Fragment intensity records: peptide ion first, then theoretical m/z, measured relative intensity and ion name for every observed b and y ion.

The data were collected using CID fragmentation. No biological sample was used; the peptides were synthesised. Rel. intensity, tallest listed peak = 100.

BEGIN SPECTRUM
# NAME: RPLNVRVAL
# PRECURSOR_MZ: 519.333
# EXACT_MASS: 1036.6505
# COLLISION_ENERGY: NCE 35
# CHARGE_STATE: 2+
Mass,Relative intensity,label
203.139,4,y2
241.148,1,b4++
254.161,2,b2
279.192,1,y5++
290.682,1,b5++
302.207,1,y3
336.214,1,y6++
367.245,1,b3
368.732,22,b6++
418.267,17,b7++
441.282,7,y8++
453.785,100,b8++
458.309,1,y4
481.288,4,b4
557.377,2,y5
580.357,3,b5
671.420,3,y6
736.458,1,b6
784.504,3,y7
835.526,3,b7
881.557,27,y8
906.563,2,b8
END SPECTRUM

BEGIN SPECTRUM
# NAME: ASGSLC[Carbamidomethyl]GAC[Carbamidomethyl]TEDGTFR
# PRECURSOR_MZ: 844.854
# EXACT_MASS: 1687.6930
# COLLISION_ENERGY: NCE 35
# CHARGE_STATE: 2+
Mass,Relative intensity,label
303.130,1,b4
322.187,6,y2
416.214,6,b5
423.235,3,y3
480.257,28,y4
493.206,1,y8++
557.235,1,y10++
576.245,6,b6
595.283,25,y5
633.266,3,b7
637.250,15,y11++
693.792,16,y12++
704.303,10,b8
724.326,19,y6
737.308,8,y13++
765.819,22,y14++
809.335,7,y15++
825.374,35,y7
864.334,4,b9
965.382,3,b10
985.404,74,y8
1056.442,23,y9
1094.424,6,b11
1113.463,100,y10
1209.451,16,b12
1266.473,1,b13
1273.494,73,y11
1367.520,3,b14
1386.578,6,y12
1473.610,1,y13
1514.589,2,b15
1530.631,1,y14
END SPECTRUM

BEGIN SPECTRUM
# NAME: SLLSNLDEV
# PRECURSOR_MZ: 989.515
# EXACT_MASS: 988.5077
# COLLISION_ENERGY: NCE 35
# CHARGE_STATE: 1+
Mass,Relative intensity,label
314.207,2,b3
362.156,2,y3
401.239,2,b4
475.240,1,y4
515.282,6,b5
589.283,12,y5
628.366,35,b6
676.315,22,y6
743.393,51,b7
789.399,34,y7
872.436,100,b8
END SPECTRUM

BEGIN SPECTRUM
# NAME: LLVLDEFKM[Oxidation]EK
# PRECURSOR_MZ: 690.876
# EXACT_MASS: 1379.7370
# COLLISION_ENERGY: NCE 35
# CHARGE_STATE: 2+
Mass,Relative intensity,label
227.175,28,b2
276.155,4,y2
326.244,23,b3
349.681,1,y5++
423.191,19,y3
439.328,5,b4
471.715,4,y7++
528.258,22,y8++
551.286,11,y4
553.302,2,b9++
554.355,9,b5
577.792,100,y9++
634.334,29,y10++
683.397,3,b6
698.354,14,y5
827.397,32,y6
830.466,5,b7
942.424,67,y7
958.561,4,b8
1055.508,51,y8
1105.596,4,b9
1154.576,25,y9
1234.639,11,b10
1267.660,1,y10
END SPECTRUM

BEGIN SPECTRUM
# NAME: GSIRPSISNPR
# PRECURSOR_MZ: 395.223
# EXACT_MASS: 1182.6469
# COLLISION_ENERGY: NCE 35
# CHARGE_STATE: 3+
Mass,Relative intensity,label
136.589,1,y2++
145.061,11,b2
175.119,2,y1
193.611,2,y3++
207.627,2,b4++
237.127,21,y4++
256.153,2,b5++
258.145,1,b3
272.172,30,y2
293.669,5,y5++
299.669,4,b6++
337.185,1,y6++
386.215,43,y3
399.727,13,b8++
414.246,6,b4
456.749,9,b9++
463.762,28,y8++
473.247,73,y4
505.275,1,b10++
511.299,18,b5
520.304,100,y9++
563.820,1,y10++
586.331,2,y5
598.331,9,b6
673.363,1,y6
711.415,13,b7
770.416,2,y7
798.447,1,b8
912.490,1,b9
END SPECTRUM

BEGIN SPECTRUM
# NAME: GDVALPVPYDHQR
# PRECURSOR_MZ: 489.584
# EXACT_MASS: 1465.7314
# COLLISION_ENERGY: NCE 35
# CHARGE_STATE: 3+
Mass,Relative intensity,label
173.056,1,b2
175.119,1,y1
272.124,7,b3
303.178,1,y2
343.161,6,b4
408.193,5,y6++
440.236,1,y3
456.245,28,b5
506.254,100,y8++
553.298,1,b6
555.263,1,y4
562.796,27,y9++
582.788,1,b11++
598.315,39,y10++
647.849,15,y11++
652.366,1,b7
718.327,1,y5
749.419,1,b8
815.379,3,y6
914.448,1,y7
1011.501,1,y8
END SPECTRUM

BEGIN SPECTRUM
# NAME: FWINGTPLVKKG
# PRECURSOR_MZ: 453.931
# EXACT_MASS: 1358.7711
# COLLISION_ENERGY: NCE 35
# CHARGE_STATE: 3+
Mass,Relative intensity,label
204.134,1,y2
216.152,1,y4++
321.221,8,y6++
332.229,2,y3
334.155,25,b2
400.255,3,y8++
513.819,100,y10++
544.382,1,y5
561.282,1,b4
606.859,4,y11++
618.303,1,b5
641.434,10,y6
642.877,5,b11++
719.351,3,b6
742.482,1,y7
799.504,1,y8
816.404,1,b7
929.488,1,b8
1026.631,1,y10
END SPECTRUM

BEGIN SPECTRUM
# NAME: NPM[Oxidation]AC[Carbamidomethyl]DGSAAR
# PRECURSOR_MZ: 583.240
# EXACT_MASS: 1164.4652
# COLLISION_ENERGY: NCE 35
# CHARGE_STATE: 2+
Mass,Relative intensity,label
175.119,1,y1
212.103,3,b2
231.127,1,y5++
246.156,3,y2
317.193,4,y3
359.138,4,b3
404.174,2,y8++
404.225,2,y4
430.175,5,b4
461.247,7,y5
477.692,27,y9++
526.218,100,y10++
576.274,2,y6
590.206,1,b5
705.233,2,b6
736.304,22,y7
762.255,1,b7
807.341,24,y8
849.287,1,b8
920.324,1,b9
954.377,6,y9
991.361,1,b10
1051.430,1,y10
END SPECTRUM

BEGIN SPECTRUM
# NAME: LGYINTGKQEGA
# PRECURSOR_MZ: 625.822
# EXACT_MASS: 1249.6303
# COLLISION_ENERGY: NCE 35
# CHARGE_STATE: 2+
Mass,Relative intensity,label
276.119,3,y3
295.151,1,y6++
334.176,50,b3
404.178,7,y4
424.237,1,b8++
447.260,23,b4
459.238,3,y9++
488.267,4,b9++
532.273,23,y5
540.770,23,y10++
552.788,79,b10++
561.303,20,b5
569.280,7,y11++
581.299,96,b11++
589.294,64,y6
662.351,13,b6
690.342,44,y7
719.372,2,b7
804.385,100,y8
847.467,16,b8
917.469,27,y9
975.526,21,b9
1080.532,3,y10
1104.568,11,b10
1137.553,2,y11
1161.590,1,b11
END SPECTRUM

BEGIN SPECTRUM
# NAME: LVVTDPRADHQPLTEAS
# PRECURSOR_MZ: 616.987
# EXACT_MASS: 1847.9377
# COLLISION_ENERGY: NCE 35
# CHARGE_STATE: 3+
Mass,Relative intensity,label
177.087,1,y2
213.160,6,b2
306.130,1,y3
312.228,2,b3
407.177,1,y4
413.276,1,b4
426.751,1,b8++
484.264,1,b9++
499.233,1,y9++
520.261,1,y5
528.303,9,b5
534.751,1,y10++
552.793,1,b10++
625.356,1,b6
661.328,27,y12++
665.349,1,b12++
718.842,2,y13++
721.891,2,b13++
745.373,1,y7
769.366,13,y14++
772.415,1,b14++
781.457,1,b7
818.900,100,y15++
836.936,8,b15++
868.434,3,y16++
872.455,14,b16++
882.432,1,y8
967.521,1,b9
997.458,1,y9
1068.496,1,y10
1104.580,1,b10
1232.638,1,b11
1321.650,1,y12
END SPECTRUM